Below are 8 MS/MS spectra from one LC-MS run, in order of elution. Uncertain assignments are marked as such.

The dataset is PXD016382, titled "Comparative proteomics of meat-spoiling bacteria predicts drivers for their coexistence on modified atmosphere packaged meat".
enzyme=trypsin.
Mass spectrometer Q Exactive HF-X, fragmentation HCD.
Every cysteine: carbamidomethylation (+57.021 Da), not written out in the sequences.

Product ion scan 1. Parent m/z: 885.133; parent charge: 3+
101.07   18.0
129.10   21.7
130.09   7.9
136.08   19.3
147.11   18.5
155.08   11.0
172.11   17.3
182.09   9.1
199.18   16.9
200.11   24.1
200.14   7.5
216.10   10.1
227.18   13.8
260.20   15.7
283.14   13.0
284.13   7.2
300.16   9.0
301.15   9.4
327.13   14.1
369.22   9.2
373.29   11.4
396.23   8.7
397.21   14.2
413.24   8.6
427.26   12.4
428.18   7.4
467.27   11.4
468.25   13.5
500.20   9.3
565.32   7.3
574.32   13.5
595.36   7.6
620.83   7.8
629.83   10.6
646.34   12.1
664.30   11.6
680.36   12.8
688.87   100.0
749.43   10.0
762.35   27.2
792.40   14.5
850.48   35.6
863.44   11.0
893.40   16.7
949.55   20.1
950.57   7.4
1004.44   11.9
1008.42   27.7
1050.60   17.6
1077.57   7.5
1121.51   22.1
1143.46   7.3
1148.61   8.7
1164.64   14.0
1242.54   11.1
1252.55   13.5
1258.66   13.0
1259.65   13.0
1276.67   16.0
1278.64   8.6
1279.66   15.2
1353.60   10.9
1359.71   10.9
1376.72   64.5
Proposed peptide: QATIAKPTYSSQPN[+0.9840]NTVTNFDILK as its M+1 isotope (prob. 0.80) or QATIAKPTYSSQPNN[+0.9840]TVTNFDILK as its M+1 isotope (prob. 0.10)
Protein match: Cell cycle protein GpsB (gpsB, A0A2R8A0F2)
Interpreted peaks (top candidate):
101.07   18.0 a1
129.10   21.7 y1-H2O
130.09   7.9 y1-NH3
136.08   19.3 Y immonium
147.11   18.5 y1
155.08   11.0 ?
172.11   17.3 a2
182.09   9.1 b2-H2O
199.18   16.9 IL-CO internal
200.11   24.1 b2
200.14   7.5 AK internal
216.10   10.1 SQ internal
227.18   13.8 IL internal
260.20   15.7 y2
283.14   13.0 b3-H2O
284.13   7.2 b3-NH3
300.16   9.0 ?
301.15   9.4 b3
327.13   14.1 PN[+0.9840]N internal
369.22   9.2 ?
373.29   11.4 y3
396.23   8.7 b4-H2O
397.21   14.2 b4-NH3
413.24   8.6 ?
427.26   12.4 ?
428.18   7.4 SQPN[+0.9840] internal
467.27   11.4 b5-H2O
468.25   13.5 b5-NH3
500.20   9.3 ?
565.32   7.3 ?
574.32   13.5 ?
595.36   7.6 b6-H2O
620.83   7.8 ?
629.83   10.6 b12-H2O^2
646.34   12.1 ?
664.30   11.6 PTYSSQ internal
680.36   12.8 y12-NH3^2
688.87   100.0 y12^2
749.43   10.0 y6
762.35   27.2 ?
792.40   14.5 ?
850.48   35.6 y7
863.44   11.0 ?
893.40   16.7 ?
949.55   20.1 y8
950.57   7.4 ?
1004.44   11.9 ?
1008.42   27.7 ?
1050.60   17.6 y9
1077.57   7.5 ?
1121.51   22.1 ?
1143.46   7.3 ?
1148.61   8.7 b11
1164.64   14.0 y10
1242.54   11.1 ?
1252.55   13.5 ?
1258.66   13.0 b12-H2O
1259.65   13.0 b12-NH3
1276.67   16.0 b12
1278.64   8.6 ?
1279.66   15.2 y11
1353.60   10.9 ?
1359.71   10.9 y12-NH3
1376.72   64.5 y12

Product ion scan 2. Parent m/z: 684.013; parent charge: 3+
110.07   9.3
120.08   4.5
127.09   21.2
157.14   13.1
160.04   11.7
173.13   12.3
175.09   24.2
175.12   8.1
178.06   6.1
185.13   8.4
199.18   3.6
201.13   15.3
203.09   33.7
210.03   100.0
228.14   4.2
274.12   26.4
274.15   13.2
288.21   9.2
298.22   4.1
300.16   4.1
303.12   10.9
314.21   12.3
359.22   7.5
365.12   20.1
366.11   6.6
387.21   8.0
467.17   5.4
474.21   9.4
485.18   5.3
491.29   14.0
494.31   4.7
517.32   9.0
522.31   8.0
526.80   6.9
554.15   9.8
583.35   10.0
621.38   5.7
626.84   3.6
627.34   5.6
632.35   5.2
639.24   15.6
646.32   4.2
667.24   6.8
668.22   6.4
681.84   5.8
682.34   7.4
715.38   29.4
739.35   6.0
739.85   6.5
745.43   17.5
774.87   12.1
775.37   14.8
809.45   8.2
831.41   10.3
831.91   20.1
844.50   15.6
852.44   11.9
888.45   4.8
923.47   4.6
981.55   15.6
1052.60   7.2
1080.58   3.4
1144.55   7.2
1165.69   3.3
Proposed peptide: AMAILADAFYEHPSNELR as its M+2 isotope (prob. 0.99)
Explained intensity: 37%
Bond coverage: 12 of 17
Protein match: UDP-N-acetylmuramoyl-L-alanyl-D-glutamate--2,6-diaminopimelate ligase (murE, A0A7Z8CWH6)
Interpreted peaks:
110.07   9.3 H immonium
120.08   4.5 F immonium
127.09   21.2 ?
157.14   13.1 ?
160.04   11.7 ?
173.13   12.3 ?
175.09   24.2 a2
175.12   8.1 y1
178.06   6.1 ?
185.13   8.4 ?
199.18   3.6 ?
201.13   15.3 ?
203.09   33.7 b2
210.03   100.0 ?
228.14   4.2 ?
274.12   26.4 b3
274.15   13.2 ?
288.21   9.2 y2
298.22   4.1 AIL internal
300.16   4.1 LAD internal
303.12   10.9 ?
314.21   12.3 ?
359.22   7.5 a4
365.12   20.1 ?
366.11   6.6 ?
387.21   8.0 b4
467.17   5.4 ?
474.21   9.4 ?
485.18   5.3 ?
491.29   14.0 ?
494.31   4.7 ?
517.32   9.0 ?
522.31   8.0 ?
526.80   6.9 ?
554.15   9.8 ?
583.35   10.0 ?
621.38   5.7 ?
626.84   3.6 ?
627.34   5.6 ?
632.35   5.2 ?
639.24   15.6 ?
646.32   4.2 y10^2
667.24   6.8 ?
668.22   6.4 ?
681.84   5.8 y11^2
682.34   7.4 y11^2 iso1
715.38   29.4 y6
739.35   6.0 y12^2
739.85   6.5 y12^2 iso1
745.43   17.5 ?
774.87   12.1 y13^2
775.37   14.8 y13^2 iso1
809.45   8.2 ?
831.41   10.3 y14^2
831.91   20.1 y14^2 iso1
844.50   15.6 ?
852.44   11.9 y7
888.45   4.8 ?
923.47   4.6 y16^2
981.55   15.6 ?
1052.60   7.2 ?
1080.58   3.4 ?
1144.55   7.2 y9
1165.69   3.3 ?

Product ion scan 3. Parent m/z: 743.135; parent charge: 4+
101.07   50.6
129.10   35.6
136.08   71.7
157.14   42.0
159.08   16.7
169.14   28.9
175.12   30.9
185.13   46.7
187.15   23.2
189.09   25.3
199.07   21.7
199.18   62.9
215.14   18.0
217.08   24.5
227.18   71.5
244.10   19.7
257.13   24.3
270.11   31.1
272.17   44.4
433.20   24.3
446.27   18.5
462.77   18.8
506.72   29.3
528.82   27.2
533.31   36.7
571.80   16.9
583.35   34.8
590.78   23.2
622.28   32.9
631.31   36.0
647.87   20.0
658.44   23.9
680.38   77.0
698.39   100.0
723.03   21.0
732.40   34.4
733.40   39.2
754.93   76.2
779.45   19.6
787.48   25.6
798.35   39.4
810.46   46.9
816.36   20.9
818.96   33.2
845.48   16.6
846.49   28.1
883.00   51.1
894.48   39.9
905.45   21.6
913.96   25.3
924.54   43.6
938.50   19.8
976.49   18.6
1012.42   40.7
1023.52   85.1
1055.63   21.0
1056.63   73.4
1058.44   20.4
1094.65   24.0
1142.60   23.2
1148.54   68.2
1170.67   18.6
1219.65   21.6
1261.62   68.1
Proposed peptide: EGYIDHTPYQGAQLTEAGLHEASILVR as its M+1 isotope (prob. 0.85)
Explained intensity: 35%
Bond coverage: 12 of 26
Interpreted peaks:
101.07   50.6 Q immonium
129.10   35.6 ?
136.08   71.7 Y immonium
157.14   42.0 ?
159.08   16.7 a2
169.14   28.9 ?
175.12   30.9 y1
185.13   46.7 ?
187.15   23.2 ?
189.09   25.3 ?
199.07   21.7 ?
199.18   62.9 ?
215.14   18.0 ?
217.08   24.5 ?
227.18   71.5 ?
244.10   19.7 ?
257.13   24.3 QGA internal
270.11   31.1 ?
272.17   44.4 ?
433.20   24.3 ?
446.27   18.5 ?
462.77   18.8 y8^2
506.72   29.3 ?
528.82   27.2 ?
533.31   36.7 ?
571.80   16.9 ?
583.35   34.8 y11^2
590.78   23.2 ?
622.28   32.9 b11-H2O^2
631.31   36.0 ?
647.87   20.0 y12^2
658.44   23.9 y6
680.38   77.0 ?
698.39   100.0 y13^2
723.03   21.0 ?
732.40   34.4 ?
733.40   39.2 ?
754.93   76.2 y14^2
779.45   19.6 ?
787.48   25.6 y7
798.35   39.4 b7-H2O
810.46   46.9 y15-NH3^2
816.36   20.9 b7
818.96   33.2 y15^2
845.48   16.6 y16-H2O^2
846.49   28.1 ?
883.00   51.1 y17^2
894.48   39.9 ?
905.45   21.6 ?
913.96   25.3 ?
924.54   43.6 y8
938.50   19.8 ?
976.49   18.6 ?
1012.42   40.7 ?
1023.52   85.1 ?
1055.63   21.0 ?
1056.63   73.4 ?
1058.44   20.4 ?
1094.65   24.0 y10
1142.60   23.2 ?
1148.54   68.2 ?
1170.67   18.6 ?
1219.65   21.6 ?
1261.62   68.1 ?

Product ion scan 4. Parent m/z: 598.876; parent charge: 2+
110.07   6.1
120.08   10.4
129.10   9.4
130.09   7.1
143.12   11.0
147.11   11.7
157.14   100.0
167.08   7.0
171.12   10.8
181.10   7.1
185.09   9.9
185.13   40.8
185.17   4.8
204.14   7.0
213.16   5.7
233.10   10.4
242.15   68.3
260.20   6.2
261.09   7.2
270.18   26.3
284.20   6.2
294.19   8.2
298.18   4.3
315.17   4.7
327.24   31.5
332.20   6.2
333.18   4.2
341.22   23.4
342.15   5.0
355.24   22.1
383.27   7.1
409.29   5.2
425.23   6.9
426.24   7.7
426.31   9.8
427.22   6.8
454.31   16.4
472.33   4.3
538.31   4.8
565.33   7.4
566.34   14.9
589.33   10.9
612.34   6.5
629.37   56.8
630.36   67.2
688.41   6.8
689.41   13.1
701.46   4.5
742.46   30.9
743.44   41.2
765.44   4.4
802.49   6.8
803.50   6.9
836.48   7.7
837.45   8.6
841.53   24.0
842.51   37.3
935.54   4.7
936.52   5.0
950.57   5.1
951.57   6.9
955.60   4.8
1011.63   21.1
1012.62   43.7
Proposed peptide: AIGLVLPSLQ[+0.9840]GK (prob. 0.85)
Explained intensity: 63%
Bond coverage: 8 of 11
Protein match: Glyceraldehyde-3-phosphate dehydrogenase (gap, A0A2R7ZY66)
Interpreted peaks:
110.07   6.1 ?
120.08   10.4 ?
129.10   9.4 y1-H2O
130.09   7.1 y1-NH3
143.12   11.0 IG-CO internal
147.11   11.7 y1
157.14   100.0 a2
167.08   7.0 PS-H2O internal
171.12   10.8 IG internal
181.10   7.1 ?
185.09   9.9 PS internal
185.13   40.8 b2
185.17   4.8 LV-CO internal
204.14   7.0 y2
213.16   5.7 LV internal
233.10   10.4 ?
242.15   68.3 b3
260.20   6.2 ?
261.09   7.2 ?
270.18   26.3 GLV internal
284.20   6.2 IGL internal
294.19   8.2 ?
298.18   4.3 LPS internal
315.17   4.7 y3-H2O
327.24   31.5 a4
332.20   6.2 ?
333.18   4.2 y3
341.22   23.4 ?
342.15   5.0 ?
355.24   22.1 b4
383.27   7.1 IGLV internal
409.29   5.2 ?
425.23   6.9 ?
426.24   7.7 ?
426.31   9.8 a5
427.22   6.8 PSLQ[+0.9840] internal
454.31   16.4 b5
472.33   4.3 ?
538.31   4.8 ?
565.33   7.4 ?
566.34   14.9 ?
589.33   10.9 ?
612.34   6.5 y6-H2O
629.37   56.8 ?
630.36   67.2 y6
688.41   6.8 ?
689.41   13.1 ?
701.46   4.5 ?
742.46   30.9 ?
743.44   41.2 y7
765.44   4.4 ?
802.49   6.8 ?
803.50   6.9 ?
836.48   7.7 ?
837.45   8.6 ?
841.53   24.0 ?
842.51   37.3 y8
935.54   4.7 ?
936.52   5.0 ?
950.57   5.1 ?
951.57   6.9 ?
955.60   4.8 y9
1011.63   21.1 ?
1012.62   43.7 y10

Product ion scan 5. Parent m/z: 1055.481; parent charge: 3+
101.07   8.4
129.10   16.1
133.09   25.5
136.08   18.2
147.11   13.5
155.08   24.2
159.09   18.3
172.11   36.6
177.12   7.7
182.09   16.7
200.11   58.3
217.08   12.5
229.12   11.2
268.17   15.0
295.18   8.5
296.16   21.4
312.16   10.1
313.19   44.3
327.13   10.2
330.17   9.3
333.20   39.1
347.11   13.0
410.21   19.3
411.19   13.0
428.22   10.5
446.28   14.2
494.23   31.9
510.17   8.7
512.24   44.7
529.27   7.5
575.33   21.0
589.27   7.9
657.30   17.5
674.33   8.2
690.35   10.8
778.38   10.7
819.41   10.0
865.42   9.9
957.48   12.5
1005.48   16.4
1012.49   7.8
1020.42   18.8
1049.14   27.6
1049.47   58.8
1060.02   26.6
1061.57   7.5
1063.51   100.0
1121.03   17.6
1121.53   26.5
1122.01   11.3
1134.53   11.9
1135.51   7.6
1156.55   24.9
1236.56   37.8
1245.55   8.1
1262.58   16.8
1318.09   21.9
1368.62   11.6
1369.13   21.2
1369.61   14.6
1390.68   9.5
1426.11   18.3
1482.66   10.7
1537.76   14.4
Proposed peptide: QAIDTYCADPDNYVFKQEWEDELWK as its M+1 isotope (prob. 0.99)
Explained intensity: 85%
Bond coverage: 20 of 24
Interpreted peaks:
101.07   8.4 a1
129.10   16.1 y1-H2O
133.09   25.5 ?
136.08   18.2 Y immonium
147.11   13.5 y1
155.08   24.2 ?
159.09   18.3 W immonium
172.11   36.6 a2
177.12   7.7 ?
182.09   16.7 b2-H2O
200.11   58.3 b2
217.08   12.5 DT internal
229.12   11.2 ID internal
268.17   15.0 ?
295.18   8.5 b3-H2O
296.16   21.4 b3-NH3
312.16   10.1 IDT-H2O internal
313.19   44.3 b3
327.13   10.2 PDN internal
330.17   9.3 IDT internal
333.20   39.1 y2
347.11   13.0 CAD internal
410.21   19.3 b4-H2O
411.19   13.0 b4-NH3
428.22   10.5 b4
446.28   14.2 y3
494.23   31.9 y7-H2O^2
510.17   8.7 YCAD internal
512.24   44.7 b5-NH3
529.27   7.5 b5
575.33   21.0 y4
589.27   7.9 PDNYV internal
657.30   17.5 ?
674.33   8.2 b6-H2O
690.35   10.8 y5
778.38   10.7 ?
819.41   10.0 y6
865.42   9.9 ?
957.48   12.5 y14^2
1005.48   16.4 y7
1012.49   7.8 ?
1020.42   18.8 b9-H2O
1049.14   27.6 precursor-H2O^3
1049.47   58.8 precursor-NH3^3
1060.02   26.6 ?
1061.57   7.5 ?
1063.51   100.0 y16^2
1121.03   17.6 y17^2
1121.53   26.5 y17^2 iso1
1122.01   11.3 ?
1134.53   11.9 y8
1135.51   7.6 ?
1156.55   24.9 y18^2
1236.56   37.8 y19^2
1245.55   8.1 y9-NH3
1262.58   16.8 y9
1318.09   21.9 y20^2
1368.62   11.6 y21^2
1369.13   21.2 y21^2 iso1
1369.61   14.6 ?
1390.68   9.5 y10
1426.11   18.3 y22^2
1482.66   10.7 y23^2
1537.76   14.4 y11

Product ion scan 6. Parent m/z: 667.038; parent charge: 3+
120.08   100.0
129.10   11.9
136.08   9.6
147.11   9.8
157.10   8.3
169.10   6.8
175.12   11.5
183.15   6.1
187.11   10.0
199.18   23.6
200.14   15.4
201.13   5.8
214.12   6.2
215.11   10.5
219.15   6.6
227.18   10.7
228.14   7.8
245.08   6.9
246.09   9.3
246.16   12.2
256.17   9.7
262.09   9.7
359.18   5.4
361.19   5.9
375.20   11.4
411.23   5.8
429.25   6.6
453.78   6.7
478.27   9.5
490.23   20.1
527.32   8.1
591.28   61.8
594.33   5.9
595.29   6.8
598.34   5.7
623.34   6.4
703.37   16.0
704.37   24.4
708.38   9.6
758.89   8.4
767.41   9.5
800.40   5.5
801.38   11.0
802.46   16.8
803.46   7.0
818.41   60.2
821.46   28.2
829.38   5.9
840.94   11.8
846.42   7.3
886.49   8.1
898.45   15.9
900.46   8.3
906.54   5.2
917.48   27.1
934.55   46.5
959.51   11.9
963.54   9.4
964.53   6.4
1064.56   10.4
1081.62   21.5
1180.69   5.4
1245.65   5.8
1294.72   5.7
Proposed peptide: ILTEHLNIFVNLTDEAR as its M+1 isotope (prob. 0.99)
Explained intensity: 62%
Bond coverage: 12 of 16
Protein match: DNA-directed RNA polymerase subunit alpha (rpoA, A0A2R7ZUH6)
Interpreted peaks:
120.08   100.0 F immonium
129.10   11.9 ?
136.08   9.6 ?
147.11   9.8 ?
157.10   8.3 ?
169.10   6.8 ?
175.12   11.5 y1
183.15   6.1 ?
187.11   10.0 ?
199.18   23.6 a2
200.14   15.4 LN-CO internal
201.13   5.8 ?
214.12   6.2 VN internal
215.11   10.5 ?
219.15   6.6 ?
227.18   10.7 b2
228.14   7.8 LN internal
245.08   6.9 DE internal
246.09   9.3 ?
246.16   12.2 y2
256.17   9.7 ?
262.09   9.7 ?
359.18   5.4 ?
361.19   5.9 FVN internal
375.20   11.4 y3
411.23   5.8 b7^2
429.25   6.6 ?
453.78   6.7 ?
478.27   9.5 ?
490.23   20.1 y4
527.32   8.1 ?
591.28   61.8 y5
594.33   5.9 b5
595.29   6.8 ?
598.34   5.7 ?
623.34   6.4 ?
703.37   16.0 ?
704.37   24.4 y6
708.38   9.6 ?
758.89   8.4 ?
767.41   9.5 ?
800.40   5.5 y7-H2O
801.38   11.0 y7-NH3
802.46   16.8 ?
803.46   7.0 b7-H2O
818.41   60.2 y7
821.46   28.2 b7
829.38   5.9 ?
840.94   11.8 ?
846.42   7.3 ?
886.49   8.1 ?
898.45   15.9 ?
900.46   8.3 y8-NH3
906.54   5.2 ?
917.48   27.1 y8
934.55   46.5 b8
959.51   11.9 ?
963.54   9.4 ?
964.53   6.4 ?
1064.56   10.4 ?
1081.62   21.5 b9
1180.69   5.4 b10
1245.65   5.8 ?
1294.72   5.7 ?

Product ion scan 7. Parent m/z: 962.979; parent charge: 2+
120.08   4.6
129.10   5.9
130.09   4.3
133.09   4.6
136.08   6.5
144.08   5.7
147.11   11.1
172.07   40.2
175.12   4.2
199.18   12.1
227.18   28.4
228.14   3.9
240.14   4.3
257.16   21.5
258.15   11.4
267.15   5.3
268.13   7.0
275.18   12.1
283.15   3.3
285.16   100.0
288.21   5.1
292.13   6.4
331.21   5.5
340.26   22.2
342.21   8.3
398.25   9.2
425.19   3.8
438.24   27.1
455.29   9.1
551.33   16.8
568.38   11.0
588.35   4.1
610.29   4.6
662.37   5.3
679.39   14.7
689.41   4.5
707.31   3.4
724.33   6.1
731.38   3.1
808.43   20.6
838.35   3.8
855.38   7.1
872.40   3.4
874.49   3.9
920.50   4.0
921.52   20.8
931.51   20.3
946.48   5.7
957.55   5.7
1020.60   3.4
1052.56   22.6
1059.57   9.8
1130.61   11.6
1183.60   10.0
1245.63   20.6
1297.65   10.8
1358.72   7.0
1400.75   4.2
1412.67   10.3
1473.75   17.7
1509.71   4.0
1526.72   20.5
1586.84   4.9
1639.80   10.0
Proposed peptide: NGLLNDNMMLEQLYQK as its M+1 isotope (prob. 0.99)
Explained intensity: 69%
Bond coverage: 14 of 15
Interpreted peaks:
120.08   4.6 ?
129.10   5.9 y1-H2O
130.09   4.3 y1-NH3
133.09   4.6 ?
136.08   6.5 Y immonium
144.08   5.7 a2
147.11   11.1 y1
172.07   40.2 b2
175.12   4.2 ?
199.18   12.1 LL-CO internal
227.18   28.4 LL internal
228.14   3.9 LN internal
240.14   4.3 ?
257.16   21.5 a3
258.15   11.4 y2-NH3
267.15   5.3 b3-H2O
268.13   7.0 b3-NH3
275.18   12.1 y2
283.15   3.3 ?
285.16   100.0 b3
288.21   5.1 ?
292.13   6.4 YQ internal
331.21   5.5 ?
340.26   22.2 ?
342.21   8.3 ?
398.25   9.2 b4
425.19   3.8 ?
438.24   27.1 y3
455.29   9.1 ?
551.33   16.8 y4
568.38   11.0 ?
588.35   4.1 ?
610.29   4.6 b6-NH3
662.37   5.3 y5-NH3
679.39   14.7 y5
689.41   4.5 ?
707.31   3.4 ?
724.33   6.1 b7-NH3
731.38   3.1 ?
808.43   20.6 y6
838.35   3.8 ?
855.38   7.1 b8-NH3
872.40   3.4 b8
874.49   3.9 ?
920.50   4.0 ?
921.52   20.8 y7
931.51   20.3 ?
946.48   5.7 ?
957.55   5.7 ?
1020.60   3.4 ?
1052.56   22.6 y8
1059.57   9.8 ?
1130.61   11.6 ?
1183.60   10.0 y9
1245.63   20.6 ?
1297.65   10.8 y10
1358.72   7.0 ?
1400.75   4.2 ?
1412.67   10.3 y11
1473.75   17.7 ?
1509.71   4.0 ?
1526.72   20.5 y12
1586.84   4.9 ?
1639.80   10.0 y13

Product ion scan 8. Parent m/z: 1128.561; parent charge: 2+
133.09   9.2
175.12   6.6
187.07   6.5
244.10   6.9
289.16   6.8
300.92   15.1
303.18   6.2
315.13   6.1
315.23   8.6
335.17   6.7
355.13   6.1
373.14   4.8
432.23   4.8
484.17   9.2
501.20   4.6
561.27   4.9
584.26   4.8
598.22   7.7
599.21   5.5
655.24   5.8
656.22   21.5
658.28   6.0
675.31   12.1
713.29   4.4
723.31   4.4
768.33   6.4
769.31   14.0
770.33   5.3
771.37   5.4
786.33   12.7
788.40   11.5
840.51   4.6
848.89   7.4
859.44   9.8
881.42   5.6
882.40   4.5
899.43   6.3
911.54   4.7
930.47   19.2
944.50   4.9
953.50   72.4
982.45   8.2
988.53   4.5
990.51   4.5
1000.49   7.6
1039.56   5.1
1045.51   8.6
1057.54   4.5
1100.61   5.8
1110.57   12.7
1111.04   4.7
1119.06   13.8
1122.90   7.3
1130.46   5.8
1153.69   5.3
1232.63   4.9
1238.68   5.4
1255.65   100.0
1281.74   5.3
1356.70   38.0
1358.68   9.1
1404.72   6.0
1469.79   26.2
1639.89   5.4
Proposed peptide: QDAGEDGLLTPLDAALNEEQR as its M+1 isotope (prob. 0.99)
Explained intensity: 59%
Bond coverage: 16 of 20
Protein match: histidine kinase (CKN69_08245, A0A2R7ZZ88)
Interpreted peaks:
133.09   9.2 ?
175.12   6.6 y1
187.07   6.5 DA internal
244.10   6.9 b2
289.16   6.8 ?
300.92   15.1 ?
303.18   6.2 y2
315.13   6.1 b3
315.23   8.6 ?
335.17   6.7 ?
355.13   6.1 b4-NH3
373.14   4.8 NEE internal
432.23   4.8 y3
484.17   9.2 b5-NH3
501.20   4.6 b5
561.27   4.9 y4
584.26   4.8 ?
598.22   7.7 b6-H2O
599.21   5.5 ?
655.24   5.8 b7-H2O
656.22   21.5 b7-NH3
658.28   6.0 ?
675.31   12.1 y5
713.29   4.4 ?
723.31   4.4 ?
768.33   6.4 b8-H2O
769.31   14.0 b8-NH3
770.33   5.3 ?
771.37   5.4 y6-NH3
786.33   12.7 b8
788.40   11.5 y6
840.51   4.6 ?
848.89   7.4 ?
859.44   9.8 y7
881.42   5.6 b9-H2O
882.40   4.5 b9-NH3
899.43   6.3 b9
911.54   4.7 ?
930.47   19.2 y8
944.50   4.9 ?
953.50   72.4 ?
982.45   8.2 ?
988.53   4.5 ?
990.51   4.5 ?
1000.49   7.6 ?
1039.56   5.1 ?
1045.51   8.6 y9
1057.54   4.5 ?
1100.61   5.8 ?
1110.57   12.7 ?
1111.04   4.7 ?
1119.06   13.8 precursor-H2O^2
1122.90   7.3 ?
1130.46   5.8 ?
1153.69   5.3 ?
1232.63   4.9 ?
1238.68   5.4 ?
1255.65   100.0 y11
1281.74   5.3 ?
1356.70   38.0 y12
1358.68   9.1 ?
1404.72   6.0 ?
1469.79   26.2 y13
1639.89   5.4 y15